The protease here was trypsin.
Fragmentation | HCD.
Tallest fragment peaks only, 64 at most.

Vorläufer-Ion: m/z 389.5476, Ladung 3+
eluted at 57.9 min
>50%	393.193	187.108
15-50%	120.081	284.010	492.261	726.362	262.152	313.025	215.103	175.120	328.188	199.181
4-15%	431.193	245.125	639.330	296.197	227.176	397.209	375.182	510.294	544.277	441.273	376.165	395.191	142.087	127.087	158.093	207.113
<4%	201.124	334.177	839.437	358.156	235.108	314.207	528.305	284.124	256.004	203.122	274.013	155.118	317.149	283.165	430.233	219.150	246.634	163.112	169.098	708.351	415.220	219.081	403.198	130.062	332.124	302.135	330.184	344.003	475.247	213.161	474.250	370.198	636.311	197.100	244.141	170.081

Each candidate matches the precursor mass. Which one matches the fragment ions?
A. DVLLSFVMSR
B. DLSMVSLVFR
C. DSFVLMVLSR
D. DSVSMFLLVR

Best fit: A
Matched b and y ions per candidate: 12 for A, 1 for B, 2 for C and 2 for D.

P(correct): 99%
Interpreted peaks: 120.081 imm(F), 158.093 y1-NH3, 175.120 y1, 187.108 a2, 197.100 y3 2+, 199.181 int(LL-CO), 201.124 int(LS), 207.113 int(SF-CO), 213.161 int(VL), 215.103 b2, 219.081 int(MS), 227.176 int(LL), 235.108 int(SF), 244.141 y2-H2O, 245.125 y2-NH3, 246.634 y4 2+, 262.152 y2, 296.197 int(LLS-H2O), 314.207 int(LLS), 328.188 b3, 334.177 int(SFV), 375.182 y3-H2O, 376.165 y3-NH3, 393.193 y3, 441.273 b4, 474.250 y4-H2O, 492.261 y4, 510.294 b5-H2O, 528.305 b5, 639.330 y5, 708.351 y6-H2O, 726.362 y6